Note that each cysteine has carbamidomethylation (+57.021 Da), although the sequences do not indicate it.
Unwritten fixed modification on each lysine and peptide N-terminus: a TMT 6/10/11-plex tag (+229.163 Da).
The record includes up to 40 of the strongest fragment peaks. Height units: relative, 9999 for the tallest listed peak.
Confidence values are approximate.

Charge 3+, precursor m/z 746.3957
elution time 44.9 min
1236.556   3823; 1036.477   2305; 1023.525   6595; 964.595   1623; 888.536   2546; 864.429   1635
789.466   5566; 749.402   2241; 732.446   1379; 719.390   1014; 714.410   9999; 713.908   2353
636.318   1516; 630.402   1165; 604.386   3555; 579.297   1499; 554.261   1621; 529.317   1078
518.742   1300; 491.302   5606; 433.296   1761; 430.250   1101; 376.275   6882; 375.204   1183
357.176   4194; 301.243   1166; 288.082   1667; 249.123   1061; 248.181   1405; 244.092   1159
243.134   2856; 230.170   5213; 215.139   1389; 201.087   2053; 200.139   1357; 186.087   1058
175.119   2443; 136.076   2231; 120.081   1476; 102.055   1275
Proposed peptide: DYAGLDGDAEIVGQLDK [99%]
Modifications: only the fixed ones
Formula: C92[13C]8H159N21[15N]2O34
Explained intensity: 61%
Cleavages seen: 12 of 16
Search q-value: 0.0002
Species: Oceanidesulfovibrio marinus
Residues whose order the peaks leave open: D1-A3, G7-D8, A9-E10
Fragment assignments: 102.055 -> imm. E | 136.076 -> imm. Y | 186.087 -> internal-GQ | 201.087 -> internal-AE | 215.139 -> internal-EI-28 | 230.170 -> whole tag | 243.134 -> internal-EI | 244.092 -> internal-GDA | 288.082 -> internal-DGD | 357.176 -> internal-QLD | 376.275 -> y1 | 491.302 -> y2 | 579.297 -> b3 | 604.386 -> y3 | 636.318 -> b4 | 732.446 -> y4 | 749.402 -> b5 | 789.466 -> y5 | 864.429 -> b6 | 888.536 -> y6 | 1036.477 -> b8 | 1236.556 -> b10

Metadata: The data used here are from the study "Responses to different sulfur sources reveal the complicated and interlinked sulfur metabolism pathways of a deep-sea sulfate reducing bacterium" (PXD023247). Sampled organism(s): Oceanidesulfovibrio marinus. Experimental condition: run type: fraction series; strain: CS1; material: cells. The peptides come from proteins digested with trypsin. The measurements used Q Exactive Plus as the mass spectrometer and HCD for fragmentation.